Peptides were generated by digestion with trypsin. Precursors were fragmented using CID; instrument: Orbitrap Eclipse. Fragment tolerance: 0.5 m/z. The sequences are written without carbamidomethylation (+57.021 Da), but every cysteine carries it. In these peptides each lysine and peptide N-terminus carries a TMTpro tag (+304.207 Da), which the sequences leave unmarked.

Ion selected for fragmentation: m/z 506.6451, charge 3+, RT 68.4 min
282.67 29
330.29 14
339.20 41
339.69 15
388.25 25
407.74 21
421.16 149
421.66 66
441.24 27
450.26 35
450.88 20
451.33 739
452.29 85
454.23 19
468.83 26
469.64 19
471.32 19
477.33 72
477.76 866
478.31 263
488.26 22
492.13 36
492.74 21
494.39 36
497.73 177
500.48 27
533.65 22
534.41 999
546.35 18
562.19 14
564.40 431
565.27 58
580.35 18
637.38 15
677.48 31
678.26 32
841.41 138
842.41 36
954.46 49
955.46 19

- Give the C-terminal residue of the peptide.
  It is lysine (K).

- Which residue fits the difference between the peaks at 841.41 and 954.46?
  A residue mass of 113.08, that of leucine or isoleucine (L/I), matches the observed gap of 113.05.

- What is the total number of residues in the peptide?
  The peptide has 9 residues.

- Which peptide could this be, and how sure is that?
  - SGATGYLLK - 0.99

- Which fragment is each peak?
  534.41,b(8)^2+
477.76,b(7)^2+
451.33,y(1)
564.40,y(2)
841.41,b(6)
452.29,y(1) M+1
565.27,y(2) M+1
954.46,b(7)
339.20,y(3)^2+
842.41,b(6) M+1
678.26,b(5)
677.48,y(3)
282.67,y(2)^2+
468.83,b(7)-18^2+
955.46,b(7) M+1

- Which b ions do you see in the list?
  b5, b6, b7 and b8.

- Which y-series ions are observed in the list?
  y1, y2 and y3.